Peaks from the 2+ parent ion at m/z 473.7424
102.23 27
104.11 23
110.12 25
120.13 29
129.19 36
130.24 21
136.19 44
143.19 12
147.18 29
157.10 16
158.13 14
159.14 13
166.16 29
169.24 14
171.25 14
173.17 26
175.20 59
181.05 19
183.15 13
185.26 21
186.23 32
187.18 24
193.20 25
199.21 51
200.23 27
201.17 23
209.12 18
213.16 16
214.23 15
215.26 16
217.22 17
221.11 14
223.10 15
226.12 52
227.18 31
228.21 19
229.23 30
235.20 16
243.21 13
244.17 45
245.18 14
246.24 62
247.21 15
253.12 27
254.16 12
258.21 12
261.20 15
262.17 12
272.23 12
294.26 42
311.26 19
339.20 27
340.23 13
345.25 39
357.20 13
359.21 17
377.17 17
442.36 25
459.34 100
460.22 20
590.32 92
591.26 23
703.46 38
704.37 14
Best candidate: ENLMNVAR (prob. 99%)
Mods: none; Precursor error: +0.0 ppm; Matched intensity: 38%; Cleavages seen: 6 of 7; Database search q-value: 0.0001; Protein's organism: Apis mellifera; Stretches of unproven order: E1-N2
Peak labels:
ion	m/z
y1	175.20
y2	246.24
y3	345.25
y4	459.34
y5	590.32
y6	703.46
b2	244.17
b3	357.20
y4-NH3	442.36
b2-H2O	226.12
b3-H2O	339.20
imm M	104.11
y4 M+1	460.22
y5 M+1	591.26
y6 M+1	704.37

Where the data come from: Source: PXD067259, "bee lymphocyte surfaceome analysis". The analysed material came from Apis mellifera. Sample details: material: hemocytes; extract: cell-surface tryptic shaving peptides. Digestion enzyme: trypsin. Acquired on Orbitrap Exploris 240 with HCD. MS2 resolution: low (0.5 m/z tolerance).